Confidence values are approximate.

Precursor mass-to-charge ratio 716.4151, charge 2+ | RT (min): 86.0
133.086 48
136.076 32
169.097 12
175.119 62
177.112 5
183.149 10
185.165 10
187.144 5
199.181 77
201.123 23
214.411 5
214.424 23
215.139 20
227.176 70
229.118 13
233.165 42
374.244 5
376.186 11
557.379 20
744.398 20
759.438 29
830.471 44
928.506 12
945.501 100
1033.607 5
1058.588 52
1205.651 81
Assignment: LIFLDASDAVLVR
Probability: 99%
Runners-up: none close
Elemental formula: C66H110N16O19 | Calculated mass: 1430.8133 Da | Intensity explained: 70% | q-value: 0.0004 | Precursor neutral mass: 1430.816 Da | Residues the ladder does not order: S7-D8, A9-V12
Labelled peaks: 175.119 y1, 557.379 y5, 759.438 y7, 830.471 y8, 945.501 y9, 1058.588 y10, 1205.651 y11, 227.176 b2, 374.244 b3, 199.181 a2, 201.123 int. LD-CO, 229.118 int. LD, 376.186 int. FLD

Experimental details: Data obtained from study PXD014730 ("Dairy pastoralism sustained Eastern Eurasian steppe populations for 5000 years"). The sample: organism: Homo sapiens (ancient); material: dental calculus; extract: demineralized, SP3 protein extraction. The proteins underwent trypsin digestion. Instrument used: Q Exactive.